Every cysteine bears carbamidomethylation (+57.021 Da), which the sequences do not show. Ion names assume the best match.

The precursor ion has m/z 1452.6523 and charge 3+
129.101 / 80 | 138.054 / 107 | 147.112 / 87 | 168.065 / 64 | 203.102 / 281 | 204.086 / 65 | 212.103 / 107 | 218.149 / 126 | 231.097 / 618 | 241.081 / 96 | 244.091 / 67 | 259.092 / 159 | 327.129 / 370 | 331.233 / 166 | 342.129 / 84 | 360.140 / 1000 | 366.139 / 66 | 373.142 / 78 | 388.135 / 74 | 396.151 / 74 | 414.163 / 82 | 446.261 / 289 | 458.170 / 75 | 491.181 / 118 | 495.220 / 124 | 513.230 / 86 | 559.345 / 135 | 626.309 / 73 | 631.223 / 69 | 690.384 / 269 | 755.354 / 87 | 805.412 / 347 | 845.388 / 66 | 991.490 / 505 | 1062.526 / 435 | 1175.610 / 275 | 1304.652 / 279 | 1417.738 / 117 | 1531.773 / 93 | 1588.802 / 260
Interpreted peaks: none
Call: none found

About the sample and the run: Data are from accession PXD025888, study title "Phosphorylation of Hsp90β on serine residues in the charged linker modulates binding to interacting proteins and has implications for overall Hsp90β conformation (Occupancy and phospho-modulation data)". This one is from Homo sapiens. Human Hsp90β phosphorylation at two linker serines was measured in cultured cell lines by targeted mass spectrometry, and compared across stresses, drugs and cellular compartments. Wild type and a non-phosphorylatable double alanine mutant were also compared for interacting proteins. Recorded on Orbitrap Fusion.